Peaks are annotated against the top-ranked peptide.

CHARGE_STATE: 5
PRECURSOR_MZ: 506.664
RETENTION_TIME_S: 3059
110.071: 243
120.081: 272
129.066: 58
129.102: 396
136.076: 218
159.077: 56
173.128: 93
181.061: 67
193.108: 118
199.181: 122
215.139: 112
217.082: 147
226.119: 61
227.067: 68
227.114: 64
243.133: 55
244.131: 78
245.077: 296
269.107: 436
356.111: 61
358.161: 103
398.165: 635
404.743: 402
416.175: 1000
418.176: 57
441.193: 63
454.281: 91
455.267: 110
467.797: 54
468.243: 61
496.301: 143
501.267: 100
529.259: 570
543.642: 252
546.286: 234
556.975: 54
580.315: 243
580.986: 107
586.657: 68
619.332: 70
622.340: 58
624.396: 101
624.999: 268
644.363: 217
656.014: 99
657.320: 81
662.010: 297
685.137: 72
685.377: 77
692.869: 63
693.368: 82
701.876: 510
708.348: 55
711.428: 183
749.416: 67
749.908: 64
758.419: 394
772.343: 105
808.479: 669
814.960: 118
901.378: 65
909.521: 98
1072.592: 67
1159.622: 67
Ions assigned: 227.114 (y2 +HA) | 496.301 (y4 +IR) | 624.396 (y5 +K) | 711.428 (y6 +S) | 808.479 (y7 +P) | 404.743 (y7^2+) | 909.521 (y8 +T) | 455.267 (y8^2+) | 1072.592 (y9 +Y) | 1159.622 (y10 +S) | 580.315 (y10^2+) | 644.363 (y11^2+ +K) | 701.876 (y12^2+ +D) | 758.419 (y13^2+ +I) | 814.960 (y14^2+ +I) | 543.642 (y14^3+) | 586.657 (y15^3+ +E) | 624.999 (y16^3+ +D) | 269.107 (b2 +HM) | 416.175 (b3 +F) | 529.259 (b4 +L) | 657.320 (b5 +Q) | 772.343 (b6 +D) | 692.869 (y12-H2O^2+) | 693.368 (y12-NH3^2+) | 749.416 (y13-H2O^2+) | 749.908 (y13-NH3^2+) | 398.165 (b3-H2O) | 501.267 (a4) | 215.139 (internal EI-CO) | 217.082 (internal DE-CO) | 227.067 (internal DE-H2O) | 243.133 (internal EI) | 244.131 (internal DK) | 245.077 (internal DE) | 358.161 (internal DEI) | 110.071 (imm(H)) | 120.081 (imm(F)) | 136.076 (imm(Y))
Likeliest peptide: HMFLQDEIIDKSYTPSKIRHA
Probability correct: 0.99
Elemental formula: C113H177N31O33S | Intensity explained: 77% | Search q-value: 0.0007 | Protein's organism: Homo sapiens | Observed mass: 2528.284 Da

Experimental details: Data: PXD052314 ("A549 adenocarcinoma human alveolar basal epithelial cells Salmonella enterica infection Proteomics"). Species in the dataset: Escherichia coli and Homo sapiens. Conditions of this sample: strain: A549; material: cells. No protease was used to prepare these peptides. Acquired on Orbitrap Exploris 480 with HCD.